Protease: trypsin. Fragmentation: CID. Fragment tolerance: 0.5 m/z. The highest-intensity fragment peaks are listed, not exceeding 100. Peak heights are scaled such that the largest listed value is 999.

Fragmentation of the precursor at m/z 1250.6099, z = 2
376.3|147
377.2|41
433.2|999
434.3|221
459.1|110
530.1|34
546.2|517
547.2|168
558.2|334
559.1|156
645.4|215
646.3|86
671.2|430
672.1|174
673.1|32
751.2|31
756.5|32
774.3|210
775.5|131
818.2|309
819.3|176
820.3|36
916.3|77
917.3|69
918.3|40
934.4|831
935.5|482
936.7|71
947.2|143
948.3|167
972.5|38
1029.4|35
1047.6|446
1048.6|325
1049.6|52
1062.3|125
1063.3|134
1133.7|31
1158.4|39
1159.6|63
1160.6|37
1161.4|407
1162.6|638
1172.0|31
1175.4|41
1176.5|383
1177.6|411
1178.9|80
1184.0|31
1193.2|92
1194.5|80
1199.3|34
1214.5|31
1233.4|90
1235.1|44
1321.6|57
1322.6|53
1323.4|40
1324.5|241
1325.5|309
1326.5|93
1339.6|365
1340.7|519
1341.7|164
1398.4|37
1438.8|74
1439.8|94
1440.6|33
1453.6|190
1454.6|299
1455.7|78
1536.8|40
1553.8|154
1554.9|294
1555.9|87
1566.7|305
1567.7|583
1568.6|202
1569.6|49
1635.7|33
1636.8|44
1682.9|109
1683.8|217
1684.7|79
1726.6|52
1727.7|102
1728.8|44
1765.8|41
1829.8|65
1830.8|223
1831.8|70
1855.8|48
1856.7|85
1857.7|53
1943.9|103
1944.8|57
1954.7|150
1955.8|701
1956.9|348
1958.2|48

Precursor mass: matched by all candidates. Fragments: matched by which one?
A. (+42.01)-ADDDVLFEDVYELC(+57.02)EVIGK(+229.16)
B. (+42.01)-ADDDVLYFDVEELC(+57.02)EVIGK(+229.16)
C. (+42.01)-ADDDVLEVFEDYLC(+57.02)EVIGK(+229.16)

Option A, (+42.01)-ADDDVLFEDVYELC(+57.02)EVIGK(+229.16).

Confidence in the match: 0.99
Peak assignments:
y1 376.3
y1 iso1 377.2
y2 433.2
y2 iso1 434.3
b4 459.1
a5 530.1
y3 546.2
y3 iso1 547.2
b5 558.2
b5 iso1 559.1
y4 645.4
y4 iso1 646.3
b6 671.2
b6 iso1 672.1
y5-H2O 756.5
y5 774.3
y5 iso1 775.5
b7 818.2
b7 iso1 819.3
y6 934.4
y6 iso1 935.5
b8 947.2
y7-H2O 1029.4
y7 1047.6
y7 iso1 1048.6
b9 1062.3
y8-NH3 1159.6
y8-NH3 iso1 1160.6
b10 1161.4
y8 1176.5
y18++ 1194.5
y9-H2O 1321.6
b11 1324.5
y9 1339.6
y10 1438.8
b12 1453.6
y11-NH3 1536.8
y11 1553.8
b13 1566.7
y12 1682.9
b14 1726.6
y13 1829.8
b15 1855.8
b16 1954.7